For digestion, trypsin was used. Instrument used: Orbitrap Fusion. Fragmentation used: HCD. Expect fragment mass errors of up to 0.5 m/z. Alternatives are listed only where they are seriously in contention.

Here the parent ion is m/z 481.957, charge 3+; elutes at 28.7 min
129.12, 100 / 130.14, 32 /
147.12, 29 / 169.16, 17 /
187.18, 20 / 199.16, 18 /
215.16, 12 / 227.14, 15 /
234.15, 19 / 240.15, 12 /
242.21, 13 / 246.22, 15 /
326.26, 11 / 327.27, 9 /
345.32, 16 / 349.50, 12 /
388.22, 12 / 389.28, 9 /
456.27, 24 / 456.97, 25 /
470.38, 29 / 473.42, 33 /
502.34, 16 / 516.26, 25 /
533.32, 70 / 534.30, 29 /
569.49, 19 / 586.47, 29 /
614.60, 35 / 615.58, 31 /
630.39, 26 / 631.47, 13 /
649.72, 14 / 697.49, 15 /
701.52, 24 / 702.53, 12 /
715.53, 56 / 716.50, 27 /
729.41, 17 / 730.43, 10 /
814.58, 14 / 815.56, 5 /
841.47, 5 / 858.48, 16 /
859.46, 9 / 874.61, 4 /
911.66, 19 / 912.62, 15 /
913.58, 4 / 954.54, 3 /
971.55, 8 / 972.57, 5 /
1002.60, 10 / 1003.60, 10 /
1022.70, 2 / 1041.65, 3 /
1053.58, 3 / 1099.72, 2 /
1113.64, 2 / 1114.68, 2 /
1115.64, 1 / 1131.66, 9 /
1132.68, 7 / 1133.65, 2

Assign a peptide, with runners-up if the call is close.
KQFEPVEIKVVK
Est. probability: 99%
Close rivals: none

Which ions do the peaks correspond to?
147.12 [y1 +K], 246.22 [y2 +V], 345.32 [y3 +V], 473.42 [y4 +K], 586.47 [y5 +I], 715.53 [y6 +E], 814.58 [y7 +V], 911.66 [y8 +P], 533.32 [b4], 630.39 [b5 +P], 729.41 [b6 +V], 858.48 [b7 +E], 971.55 [b8 +I], 1099.72 [b9 +K], 569.49 [y5-17], 697.49 [y6-18], 1022.70 [y9-18], 240.15 [b2-17], 516.26 [b4-17], 841.47 [b7-17], 954.54 [b8-17], 129.12 [y1-18 or b2^2], 456.27 [y8^2 or y4-17], 649.72 [b11^2 or y11-18^2], 534.30 [b4+i], 631.47 [b5+i], 716.50 [y6+i], 815.56 [y7+i], 859.46 [b7+i], 972.57 [b8+i]

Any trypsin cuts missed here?
Yes, 2; the enzyme did not cut after K1 and K9.

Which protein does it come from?
Protein SPT2 homolog (SPTY2D1, Q68D10), residues 179 to 190.

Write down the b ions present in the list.
b4, b5, b6, b7, b8 and b9.

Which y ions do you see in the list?
y1, y2, y3, y4, y5, y6, y7 and y8.